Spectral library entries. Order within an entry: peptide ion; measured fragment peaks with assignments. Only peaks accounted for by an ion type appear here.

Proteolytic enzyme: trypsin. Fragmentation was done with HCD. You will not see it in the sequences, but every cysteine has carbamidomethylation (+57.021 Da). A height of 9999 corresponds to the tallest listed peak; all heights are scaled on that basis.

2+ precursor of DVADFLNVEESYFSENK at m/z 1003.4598
1132.479; 9999 y9
187.108; 9564 a2
1345.612; 7211 y11
215.103; 6938 b2
874.408; 5346 y7
1458.681; 4899 y12
261.158; 4829 y2
1231.546; 4314 y10
477.230; 4211 y4
286.139; 4089 b3
401.168; 3989 b4
624.297; 3527 y5
787.365; 3010 y6
376.189; 2707 int. DFL
334.141; 2357 int. ADF
263.104; 2199 int. DF
548.234; 1907 b5
520.244; 1771 a5
228.134; 1577 int. LN
P(correct): 0.99

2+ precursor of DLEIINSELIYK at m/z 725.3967
201.124; 9999 a2
229.118; 6567 b2
358.160; 5517 b3
979.555; 4638 y8
866.468; 2756 y7
444.211; 2104 int. INSE
310.178; 1876 y2
228.135; 1835 int. IN
1092.633; 1701 y9
211.108; 1283 b2-18
471.245; 1163 b4
1221.673; 965 y10
215.139; 926 int. LE-28
243.136; 853 int. LE
536.350; 838 y4
443.253; 815 a4
423.260; 806 y3
330.168; 773 a3
227.176; 738 int. II
P(correct): 0.99

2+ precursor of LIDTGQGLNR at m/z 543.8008
860.423; 9999 y8
199.181; 7280 a2
745.396; 3208 y7
644.349; 1888 y6
973.507; 1490 y9
842.411; 1248 y8-18
227.176; 1089 b2
459.267; 1040 y4
843.403; 980 y8-17
175.120; 950 y1
587.322; 650 y5
342.202; 567 b3
229.119; 492 int. ID
171.113; 482 int. GL
201.123; 448 int. ID-28
189.088; 309 int. DT-28
373.205; 296 y7^2+
289.165; 288 y2
217.083; 266 int. DT
P(correct): 0.99

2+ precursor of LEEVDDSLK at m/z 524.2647
805.394; 9999 y7
215.140; 9662 a2
243.135; 6528 b2
347.231; 3354 y3
577.286; 3315 y5
129.103; 3139 y1-18
676.356; 3051 y6
147.113; 2900 y1
787.390; 2142 y7-18
462.258; 2109 y4
916.420; 1664 y8-18
130.087; 1485 y1-17
P(correct): 0.99

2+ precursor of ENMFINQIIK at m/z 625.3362
244.093; 9999 b2
728.466; 9286 y6
615.382; 9189 y5
147.113; 9145 y1
226.083; 8847 b2-18
875.538; 8266 y7
356.195; 6440 int. INQ
357.123; 4877 b3-18
243.109; 4157 int. NQ
130.087; 3657 y1-17
469.279; 3093 int. INQI
1006.567; 2983 y8
260.198; 2920 y2
228.134; 2524 int. IN
598.353; 1893 y5-17
375.132; 1805 b3
504.191; 1798 b4-18
242.150; 1560 int. QI
P(correct): 0.99